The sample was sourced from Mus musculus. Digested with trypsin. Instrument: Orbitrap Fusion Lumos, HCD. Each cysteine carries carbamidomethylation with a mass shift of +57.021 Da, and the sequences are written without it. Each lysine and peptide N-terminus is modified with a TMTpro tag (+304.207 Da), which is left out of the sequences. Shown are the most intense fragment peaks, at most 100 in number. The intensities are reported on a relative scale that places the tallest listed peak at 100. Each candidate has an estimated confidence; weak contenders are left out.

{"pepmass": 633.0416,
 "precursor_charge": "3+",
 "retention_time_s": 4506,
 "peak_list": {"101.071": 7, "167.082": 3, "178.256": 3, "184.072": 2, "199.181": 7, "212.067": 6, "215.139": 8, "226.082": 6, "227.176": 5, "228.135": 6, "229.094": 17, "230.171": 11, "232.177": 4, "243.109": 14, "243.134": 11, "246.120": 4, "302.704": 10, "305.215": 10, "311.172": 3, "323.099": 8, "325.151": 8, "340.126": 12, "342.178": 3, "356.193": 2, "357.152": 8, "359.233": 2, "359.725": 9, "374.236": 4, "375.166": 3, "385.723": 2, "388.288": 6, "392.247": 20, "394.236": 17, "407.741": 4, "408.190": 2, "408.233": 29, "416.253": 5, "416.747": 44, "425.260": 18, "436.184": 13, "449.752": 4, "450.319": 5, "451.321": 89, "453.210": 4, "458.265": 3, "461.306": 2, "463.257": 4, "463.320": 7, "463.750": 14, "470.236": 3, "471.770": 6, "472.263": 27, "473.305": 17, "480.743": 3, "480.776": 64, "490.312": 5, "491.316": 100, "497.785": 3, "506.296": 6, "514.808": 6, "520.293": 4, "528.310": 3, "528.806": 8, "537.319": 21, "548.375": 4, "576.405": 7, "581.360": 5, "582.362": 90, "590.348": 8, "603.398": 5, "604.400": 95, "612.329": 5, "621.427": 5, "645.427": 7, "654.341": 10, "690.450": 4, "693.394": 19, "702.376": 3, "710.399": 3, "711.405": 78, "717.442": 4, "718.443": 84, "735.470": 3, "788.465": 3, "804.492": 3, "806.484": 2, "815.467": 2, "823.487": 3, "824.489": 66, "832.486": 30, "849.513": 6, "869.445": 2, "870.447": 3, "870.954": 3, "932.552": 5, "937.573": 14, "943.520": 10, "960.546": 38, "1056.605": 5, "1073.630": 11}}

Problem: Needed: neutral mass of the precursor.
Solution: That works out to 1896.103 Da: (m/z − 1.00728) × 3.

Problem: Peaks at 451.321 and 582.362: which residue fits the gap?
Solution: They sit 131.041 apart, and that matches methionine (M) (residue mass 131.040).

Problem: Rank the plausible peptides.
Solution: SVLNNQLLEMK
Confidence in the match: confident
Alternative assignments: none found

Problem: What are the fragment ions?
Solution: immonium Q at 101.071; int. LL-28 at 199.181; int. LE-28 at 215.139; int. LL at 227.176; int. LN at 228.135; int. NN at 229.094; int. NQ at 243.109; int. LE at 243.134; whole tag at 305.215; int. LNN at 342.178; int. NQL at 356.193; int. NNQ at 357.152; b1 at 392.247; y1 at 451.321; a2 at 463.320; int. LNNQ at 470.236; b2-18 at 473.305; b2 at 491.316; a3 at 576.405; y2 at 582.362; b3 at 604.400; a4 at 690.450; y3-18 at 693.394; y3 at 711.405; b4 at 718.443; a5 at 804.492; y4-18 at 806.484; b5-17 at 815.467; y4 at 824.489; b5 at 832.486; a6 at 932.552; y5 at 937.573; b6-17 at 943.520; b6 at 960.546; b7-17 at 1056.605; b7 at 1073.630

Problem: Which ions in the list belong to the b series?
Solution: b1, b2, b3, b4, b5, b6 and b7.